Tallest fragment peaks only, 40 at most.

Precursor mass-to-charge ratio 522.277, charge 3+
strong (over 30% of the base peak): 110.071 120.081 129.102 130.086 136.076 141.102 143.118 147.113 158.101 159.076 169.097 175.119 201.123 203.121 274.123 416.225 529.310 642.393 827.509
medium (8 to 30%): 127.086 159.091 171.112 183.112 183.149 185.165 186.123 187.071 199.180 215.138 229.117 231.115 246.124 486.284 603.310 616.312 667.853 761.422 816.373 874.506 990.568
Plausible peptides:
1) MVSADAYK(+57.02)IIPGSR: 90%
Backbone bonds with an ion: 7 of 13; From protein: 2',3'-cyclic-nucleotide 3'-phosphodiesterase (Cnp, P16330); Location: 80-93; Taxon: Mus musculus; Measured neutral mass: 1563.809 Da; Order taken from the database: M1-V2, S3-A6, P11-S13
Assignments: immonium Y 136.076, y1 175.119, a2 203.121, b2 231.115, y4 416.225, y5 529.310, y6 642.393, y12^2+ 667.853, y7 827.509, y8 990.568

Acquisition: Sample: Mus musculus. The proteins had been digested by trypsin. Instrument: Q Exactive Plus; fragmentation: HCD.